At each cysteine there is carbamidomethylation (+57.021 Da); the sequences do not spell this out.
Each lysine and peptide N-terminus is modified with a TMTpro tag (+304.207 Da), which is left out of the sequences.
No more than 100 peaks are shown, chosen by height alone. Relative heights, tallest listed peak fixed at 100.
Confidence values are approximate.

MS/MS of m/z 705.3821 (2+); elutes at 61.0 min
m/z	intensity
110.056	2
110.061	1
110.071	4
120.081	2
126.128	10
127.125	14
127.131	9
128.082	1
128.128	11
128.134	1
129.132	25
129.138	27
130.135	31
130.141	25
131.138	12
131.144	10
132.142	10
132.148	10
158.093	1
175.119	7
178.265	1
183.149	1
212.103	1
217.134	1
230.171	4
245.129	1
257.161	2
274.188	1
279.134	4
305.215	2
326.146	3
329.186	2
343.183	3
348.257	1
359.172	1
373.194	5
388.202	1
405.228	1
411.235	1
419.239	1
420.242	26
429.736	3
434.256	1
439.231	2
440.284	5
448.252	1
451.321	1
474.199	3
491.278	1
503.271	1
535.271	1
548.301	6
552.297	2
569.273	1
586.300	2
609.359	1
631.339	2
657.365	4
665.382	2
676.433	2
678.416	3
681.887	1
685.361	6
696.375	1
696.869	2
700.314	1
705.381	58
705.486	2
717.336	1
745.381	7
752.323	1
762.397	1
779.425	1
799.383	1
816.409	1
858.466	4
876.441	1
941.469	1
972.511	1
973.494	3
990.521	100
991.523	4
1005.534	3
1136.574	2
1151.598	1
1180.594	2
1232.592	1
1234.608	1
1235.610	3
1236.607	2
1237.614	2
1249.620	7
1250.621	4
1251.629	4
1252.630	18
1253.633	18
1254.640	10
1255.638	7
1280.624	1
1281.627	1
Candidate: DPNNLFMVR (0.99)
Modifications: only the fixed ones; Molecular formula: C56[13C]7H101N15[15N]2O17S; Calculated monoisotopic mass: 1408.7458 Da; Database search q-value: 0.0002; From protein: 26S proteasome non-ATPase regulatory subunit 2 (Psmd2, Q8VDM4)
Ions assigned:
F immonium: 120.081
reporter ion: 126.128
reporter ion: 127.125
reporter ion: 127.131
reporter ion: 128.128
reporter ion: 128.134
reporter ion: 129.132
reporter ion: 129.138
reporter ion: 130.135
reporter ion: 130.141
reporter ion: 131.138
reporter ion: 131.144
reporter ion: 132.142
reporter ion: 132.148
y1-NH3: 158.093
y1: 175.119
int. PN: 212.103
y2-NH3: 257.161
y2: 274.188
intact tag: 305.215
int. PNN: 326.146
y3-NH3: 388.202
y3: 405.228
b1: 420.242
int. PNNL: 439.231
y4-NH3: 535.271
y4: 552.297
int. PNNLF: 586.300
b3: 631.339
y5: 665.382
precursor-H2O++: 696.375
precursor-NH3++: 696.869
precursor++: 705.381
int. PNNLFM: 717.336
b4: 745.381
y6-NH3: 762.397
y6: 779.425
b5: 858.466
y7-NH3: 876.441
y8-NH3: 973.494
y8: 990.521
y8 iso1: 991.523
b6: 1005.534
b7: 1136.574

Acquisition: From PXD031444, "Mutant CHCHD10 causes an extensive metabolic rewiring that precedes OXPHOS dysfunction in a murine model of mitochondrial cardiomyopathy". The sample under study is from Mus musculus. The study asks how mutant CHCHD10 drives metabolic rewiring and the mitochondrial integrated stress response in the heart before bioenergetic failure. Heart tissue from CHCHD10 knock-in mutant mice and wild-type controls was profiled by proteomics. Conditions of this sample: material: heart. The enzyme used for digestion was trypsin. Setup: Orbitrap Fusion Lumos, HCD.